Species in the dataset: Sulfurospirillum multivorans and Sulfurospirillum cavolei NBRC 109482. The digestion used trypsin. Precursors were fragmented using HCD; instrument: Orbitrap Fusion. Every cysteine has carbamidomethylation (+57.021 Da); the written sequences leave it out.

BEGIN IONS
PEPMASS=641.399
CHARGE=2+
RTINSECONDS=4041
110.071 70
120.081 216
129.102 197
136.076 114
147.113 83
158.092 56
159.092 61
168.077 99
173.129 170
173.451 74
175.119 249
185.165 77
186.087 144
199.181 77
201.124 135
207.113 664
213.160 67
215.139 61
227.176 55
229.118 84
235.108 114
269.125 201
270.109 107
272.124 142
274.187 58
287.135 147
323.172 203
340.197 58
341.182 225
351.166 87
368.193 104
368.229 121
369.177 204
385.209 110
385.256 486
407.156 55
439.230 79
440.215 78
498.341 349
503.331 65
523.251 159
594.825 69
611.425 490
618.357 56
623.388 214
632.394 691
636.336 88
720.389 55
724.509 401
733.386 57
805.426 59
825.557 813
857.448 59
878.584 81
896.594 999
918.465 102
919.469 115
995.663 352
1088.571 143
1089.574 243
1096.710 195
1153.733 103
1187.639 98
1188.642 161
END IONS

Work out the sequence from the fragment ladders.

Given a precursor m/z of 641.399 and a charge of 2+, the neutral mass equals 1280.783 Da.

y ladder (C-terminus first), start = water + proton (19.018):
y1 175.119: +156.101 = R
y3 385.256: +210.137 = possibly L/I + P (order not shown)
y4 498.341: +113.085 = L/I
y5 611.425: +113.084 = L/I
y6 724.509: +113.084 = L/I
y7 825.557: +101.048 = T
y8 896.594: +71.037 = A
y9 995.663: +99.069 = V
y10 1096.710: +101.047 = T
y11 1153.733: +57.023 = G
Delta mass, final y ion to intact peptide (MH+): 128.06 = Q

b ions, from the N-terminus, starting at a proton (1.007):
b2 186.087: +185.080 = possibly A + N, or G + Q (order not shown)
b3 287.135: +101.048 = T

So far the sequence reads QGTVATLLL<210.137>R, with masses in place of the unread parts. L is written for L/I.

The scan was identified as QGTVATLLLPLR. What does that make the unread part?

210.137 Da is PL, whose residues add up to 210.137.
The whole peptide comes to 1280.782 Da, against 1280.783 measured.

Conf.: confident
Explained peaks: 175.119: y1 +R, 385.256: y3 +PL, 498.341: y4 +L, 611.425: y5 +L, 724.509: y6 +L, 825.557: y7 +T, 896.594: y8 +A, 995.663: y9 +V, 1096.710: y10 +T, 1153.733: y11 +G, 186.087: b2 +QG, 287.135: b3 +T, 368.229: y3-17, 878.584: y8-18, 168.077: b2-18, 269.125: b3-18, 270.109: b3-17, 368.193: b4-18, 369.177: b4-17, 439.230: b5-18, 440.215: b5-17, 158.092: a2, 632.394: precursor-18(2+), 173.129: int(TV-28), 199.181: int(LL-28), 201.124: int(TV), 215.139: int(TL), 227.176: int(LL)
Probable co-eluting peptide: SFGDVLIVGLNADDSIKR, charge 3, m/z 640.35; its peaks: 235.108: b2, 407.156: b4, 503.331: y4, 618.357: y5, 733.386: y6, 918.465: y8, 1088.571: y10, 1187.639: y11